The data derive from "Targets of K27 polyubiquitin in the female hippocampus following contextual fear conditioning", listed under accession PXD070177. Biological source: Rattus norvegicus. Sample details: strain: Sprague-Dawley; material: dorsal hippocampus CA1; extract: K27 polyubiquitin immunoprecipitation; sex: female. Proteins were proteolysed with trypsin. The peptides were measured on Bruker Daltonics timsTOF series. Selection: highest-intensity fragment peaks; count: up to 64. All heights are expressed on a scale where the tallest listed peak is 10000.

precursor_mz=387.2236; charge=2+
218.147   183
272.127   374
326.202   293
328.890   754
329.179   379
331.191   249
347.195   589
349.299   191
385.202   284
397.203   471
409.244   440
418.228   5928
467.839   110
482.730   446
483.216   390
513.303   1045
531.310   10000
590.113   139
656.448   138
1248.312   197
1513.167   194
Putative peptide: EILAEAK [99%]
Precursor error: -0.5 ppm
Explained intensity: 81%
Cleavages seen: 4 of 6
Measured neutral mass: 772.433 Da
Matched peaks: y2+ (218.15); y3-H2O+ (329.18); y3+ (347.20); b4-H2O+ (409.24); y4+ (418.23); y5-H2O+ (513.30); y5+ (531.31)